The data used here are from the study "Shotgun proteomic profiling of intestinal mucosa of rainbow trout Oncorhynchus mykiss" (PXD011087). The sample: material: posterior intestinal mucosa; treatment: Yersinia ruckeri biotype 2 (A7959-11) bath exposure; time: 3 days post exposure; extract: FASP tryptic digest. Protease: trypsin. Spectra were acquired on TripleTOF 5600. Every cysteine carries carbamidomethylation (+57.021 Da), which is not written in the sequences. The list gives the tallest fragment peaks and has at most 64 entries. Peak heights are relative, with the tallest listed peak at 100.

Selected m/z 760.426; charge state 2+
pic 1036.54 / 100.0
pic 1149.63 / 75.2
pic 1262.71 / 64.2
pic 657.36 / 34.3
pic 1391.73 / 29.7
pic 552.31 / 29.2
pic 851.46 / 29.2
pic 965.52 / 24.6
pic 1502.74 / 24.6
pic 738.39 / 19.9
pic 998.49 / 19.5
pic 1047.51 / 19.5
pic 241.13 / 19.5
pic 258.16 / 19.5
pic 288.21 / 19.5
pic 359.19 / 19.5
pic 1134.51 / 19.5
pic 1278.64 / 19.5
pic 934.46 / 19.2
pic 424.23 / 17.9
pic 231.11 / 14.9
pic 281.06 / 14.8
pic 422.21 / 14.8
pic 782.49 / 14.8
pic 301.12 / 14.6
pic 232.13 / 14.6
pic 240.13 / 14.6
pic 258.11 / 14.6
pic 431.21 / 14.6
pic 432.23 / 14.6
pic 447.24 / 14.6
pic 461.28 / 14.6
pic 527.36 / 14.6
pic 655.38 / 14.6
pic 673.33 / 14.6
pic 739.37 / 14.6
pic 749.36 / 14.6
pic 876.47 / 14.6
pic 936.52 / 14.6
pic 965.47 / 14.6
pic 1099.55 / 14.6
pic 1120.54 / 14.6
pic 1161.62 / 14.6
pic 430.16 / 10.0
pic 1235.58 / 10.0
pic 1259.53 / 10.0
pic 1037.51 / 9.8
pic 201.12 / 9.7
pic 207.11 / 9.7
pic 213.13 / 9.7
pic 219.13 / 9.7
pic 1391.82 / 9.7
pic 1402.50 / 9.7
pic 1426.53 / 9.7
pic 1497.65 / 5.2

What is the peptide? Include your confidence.
* KELIANLGEIYTR | 0.99

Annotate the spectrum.
m/z 258.16: y2-H2O
m/z 422.21: y3-NH3
m/z 552.31: y4
m/z 738.39: y6
m/z 782.49: b7
m/z 851.46: y7
m/z 965.52: y8
m/z 1036.54: y9
m/z 1149.63: y10
m/z 1262.71: y11
m/z 1391.73: y12

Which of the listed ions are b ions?
b7.